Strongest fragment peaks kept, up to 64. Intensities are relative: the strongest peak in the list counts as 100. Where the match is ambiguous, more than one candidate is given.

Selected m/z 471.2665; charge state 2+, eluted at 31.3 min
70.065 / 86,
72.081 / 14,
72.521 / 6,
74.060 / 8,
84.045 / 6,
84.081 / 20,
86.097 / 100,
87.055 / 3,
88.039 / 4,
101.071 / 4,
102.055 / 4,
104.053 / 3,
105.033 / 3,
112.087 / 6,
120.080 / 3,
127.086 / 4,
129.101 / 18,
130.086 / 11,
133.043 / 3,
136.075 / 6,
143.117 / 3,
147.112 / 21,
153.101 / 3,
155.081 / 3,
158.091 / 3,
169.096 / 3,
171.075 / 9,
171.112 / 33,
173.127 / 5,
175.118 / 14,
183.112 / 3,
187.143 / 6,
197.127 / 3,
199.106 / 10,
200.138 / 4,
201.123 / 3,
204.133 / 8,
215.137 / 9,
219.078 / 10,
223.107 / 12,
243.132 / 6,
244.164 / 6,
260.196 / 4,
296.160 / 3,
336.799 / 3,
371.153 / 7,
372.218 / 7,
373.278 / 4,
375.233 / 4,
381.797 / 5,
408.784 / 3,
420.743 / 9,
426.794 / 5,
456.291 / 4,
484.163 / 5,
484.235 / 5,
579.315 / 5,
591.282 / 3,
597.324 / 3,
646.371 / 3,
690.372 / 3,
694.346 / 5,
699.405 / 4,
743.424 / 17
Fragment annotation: 147.112 is y1 | 260.196 is y2 | 373.278 is y3 | 646.371 is y6 | 743.424 is y7 | 372.218 is y7(2+) | 420.743 is y8(2+) | 199.106 is b2 | 296.160 is b3 | 129.101 is y1-H2O | 130.086 is y1-NH3 | 74.060 is a1 | 171.112 is a2 | 169.096 is internal-PA | 371.153 is internal-PASD | 484.235 is internal-PASDL | 597.324 is internal-PASDLL | 70.065 is immonium P | 84.081 is immonium K-NH3 | 86.097 is immonium L/I | 88.039 is immonium D
Candidates:
1. TPPASDLLK	0.99
Mods: none
Elemental formula: C42H72N10O14
Mass error: -4.8 ppm
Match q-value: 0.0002
Source protein: Large ribosomal subunit protein uL11 (rplK, A0A0K2G9T3)
Protein positions: 72-80

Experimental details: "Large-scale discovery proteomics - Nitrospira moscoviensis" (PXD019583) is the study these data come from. The sample comes from Nitrospira moscoviensis. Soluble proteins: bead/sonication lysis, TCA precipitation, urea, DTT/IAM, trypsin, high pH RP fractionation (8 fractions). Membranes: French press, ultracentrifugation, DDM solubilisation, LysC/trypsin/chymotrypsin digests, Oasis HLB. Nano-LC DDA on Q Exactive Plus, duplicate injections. Recorded for this sample: run type: fraction series; strain: M-1; genome: NZ_CP011801.1; material: cells; medium: NOB mineral salts medium with nitrite; setting: membrane bioreactor, steady state; extract: soluble protein fraction, high pH reversed-phase fractionated; fraction: high pH fraction 2. Proteolytic enzyme: trypsin.